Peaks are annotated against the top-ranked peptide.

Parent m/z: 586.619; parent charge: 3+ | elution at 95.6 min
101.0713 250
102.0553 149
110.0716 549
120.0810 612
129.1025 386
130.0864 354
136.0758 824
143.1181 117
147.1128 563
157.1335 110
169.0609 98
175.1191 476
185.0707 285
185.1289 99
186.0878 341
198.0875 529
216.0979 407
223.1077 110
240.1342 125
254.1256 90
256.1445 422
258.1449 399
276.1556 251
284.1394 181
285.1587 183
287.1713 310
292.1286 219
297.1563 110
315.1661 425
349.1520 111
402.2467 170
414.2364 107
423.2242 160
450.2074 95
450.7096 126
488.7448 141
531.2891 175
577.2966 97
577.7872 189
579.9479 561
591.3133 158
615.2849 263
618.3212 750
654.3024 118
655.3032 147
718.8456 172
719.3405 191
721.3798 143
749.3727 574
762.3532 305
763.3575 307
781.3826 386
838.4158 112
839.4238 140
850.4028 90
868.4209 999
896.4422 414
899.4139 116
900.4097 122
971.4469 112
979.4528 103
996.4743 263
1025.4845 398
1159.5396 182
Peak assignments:
175.1191	y1 +R
402.2467	y3 +QV
531.2891	y4 +E
618.3212	y5 +S
781.3826	y6 +Y
868.4209	y7 +S
996.4743	y8 +Q
1159.5396	y9 +Y
216.0979	b3 +GSA
315.1661	b4 +V
414.2364	b5 +V
850.4028	y7-H2O
979.4528	y8-NH3
198.0875	b3-H2O
297.1563	b4-H2O
287.1713	a4
240.1342	int(SAV-H2O)
258.1449	int(SAV)
285.1587	int(VGQ)
349.1520	int(GQY)
101.0713	immonium Q
102.0553	immonium E
136.0758	immonium Y
Proposed peptide: GSAVVGQYQSYSEQVR 0.99
Mods: none
Chemical formula: C75H116N22O27
Monoisotopic mass: 1756.8380 Da
Share of listed intensity explained: 43%
Bond coverage: 11 of 15
From protein: GDH/6PGL endoplasmic bifunctional protein (H6PD, O95479)
Residues: 306-321
Residues whose order the peaks leave open: G1-A3, G6-Q7, Q14-V15

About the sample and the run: Source species: Homo sapiens. Conditions of this sample: method: Q Exactive, LC-MS/MS. Peptides were generated by digestion with trypsin. These are HCD spectra.